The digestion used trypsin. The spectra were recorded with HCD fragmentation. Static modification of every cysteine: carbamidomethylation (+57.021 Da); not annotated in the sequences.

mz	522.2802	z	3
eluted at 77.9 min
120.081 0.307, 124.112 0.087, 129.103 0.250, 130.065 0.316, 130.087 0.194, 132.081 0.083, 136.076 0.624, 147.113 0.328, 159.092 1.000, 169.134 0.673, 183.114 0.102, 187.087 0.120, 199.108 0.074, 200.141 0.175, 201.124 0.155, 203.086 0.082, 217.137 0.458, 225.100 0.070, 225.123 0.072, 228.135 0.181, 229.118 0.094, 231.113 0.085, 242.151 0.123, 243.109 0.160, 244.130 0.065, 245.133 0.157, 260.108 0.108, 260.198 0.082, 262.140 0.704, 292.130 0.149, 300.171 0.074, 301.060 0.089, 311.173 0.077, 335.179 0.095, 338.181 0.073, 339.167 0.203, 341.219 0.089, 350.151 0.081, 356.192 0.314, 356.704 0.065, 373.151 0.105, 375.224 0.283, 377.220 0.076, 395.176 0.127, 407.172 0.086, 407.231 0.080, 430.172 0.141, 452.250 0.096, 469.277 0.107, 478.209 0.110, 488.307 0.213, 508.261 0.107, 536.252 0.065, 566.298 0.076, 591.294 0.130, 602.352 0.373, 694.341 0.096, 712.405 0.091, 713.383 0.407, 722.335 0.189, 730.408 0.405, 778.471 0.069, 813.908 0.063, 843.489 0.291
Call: LMAGYWLQNLIDK (99%)
Modified residues: none
Theoretical neutral mass: 1563.8119 Da
Precursor error: +4.4 ppm
Share of listed intensity explained: 71%
Cleavages seen: 9 of 12
Peptide ends: one end was not made by the enzyme
Annotated peaks:
y1 147.11
y2 262.14
y3 375.22
y4 488.31
y5 602.35
y6 730.41
y7 843.49
b2 245.13
b5 536.25
b6 722.34
y1-18 129.10
y1-17 130.09
y2-18 244.13
y6-18 712.41
y6-17 713.38
y6-18^2+ 356.70
a2 217.14
a5 508.26
a6 694.34
internal NL-28 200.14
internal ID-28 201.12
internal MA 203.09
internal NL 228.14
internal ID 229.12
internal LQ 242.15
internal QN 243.11
internal MAG 260.11
internal AGY 292.13
internal WL 300.17
internal NLI 341.22
internal YW 350.15
internal LQN 356.19
internal GYW 407.17
internal LQNL 469.28
internal AGYW 478.21
internal YWLQ 591.29
imm Y 136.08
imm W 159.09